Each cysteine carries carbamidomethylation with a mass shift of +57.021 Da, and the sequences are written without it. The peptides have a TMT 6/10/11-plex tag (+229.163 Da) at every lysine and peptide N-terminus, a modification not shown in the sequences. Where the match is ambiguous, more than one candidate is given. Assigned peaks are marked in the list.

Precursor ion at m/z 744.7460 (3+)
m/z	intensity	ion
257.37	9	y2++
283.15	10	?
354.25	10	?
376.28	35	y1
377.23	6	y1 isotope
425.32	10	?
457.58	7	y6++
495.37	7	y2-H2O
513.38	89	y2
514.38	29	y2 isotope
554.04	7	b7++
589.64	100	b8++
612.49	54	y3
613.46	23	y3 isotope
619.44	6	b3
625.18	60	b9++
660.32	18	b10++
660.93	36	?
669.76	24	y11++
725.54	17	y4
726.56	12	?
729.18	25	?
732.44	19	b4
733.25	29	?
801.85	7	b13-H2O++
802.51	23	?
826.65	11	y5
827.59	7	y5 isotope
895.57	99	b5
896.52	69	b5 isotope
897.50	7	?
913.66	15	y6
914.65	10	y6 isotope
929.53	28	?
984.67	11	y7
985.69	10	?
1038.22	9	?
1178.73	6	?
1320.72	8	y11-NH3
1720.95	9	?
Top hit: TCQLYPNAAASTLVHK (0.99)
PTMs: only the fixed ones
Theoretical neutral mass: 2231.2138 Da
Explained intensity: 77%
Backbone bonds with an ion: 12 of 15
Protein match: Poly(A) polymerase gamma (PAPOLG, Q9BWT3)
Order not fixed by the main ion series: T1-Q3, P6-N7

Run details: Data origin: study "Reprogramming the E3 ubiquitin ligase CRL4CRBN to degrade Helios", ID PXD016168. This sample is of Homo sapiens origin. Sample conditions: run type: fraction series; strain: Jurkat; material: cells; health: T-cell acute lymphoblastic leukemia cell line; time: 4 hours; tmt channels: vehicle (DMSO) x3, ALV1 1 µM, ALV2 1 µM; fraction: 10. For digestion, trypsin was used. For these measurements the instrument was Orbitrap Fusion Lumos and fragmentation was done by CID. Low-resolution MS/MS; allow 0.5 m/z on fragment masses.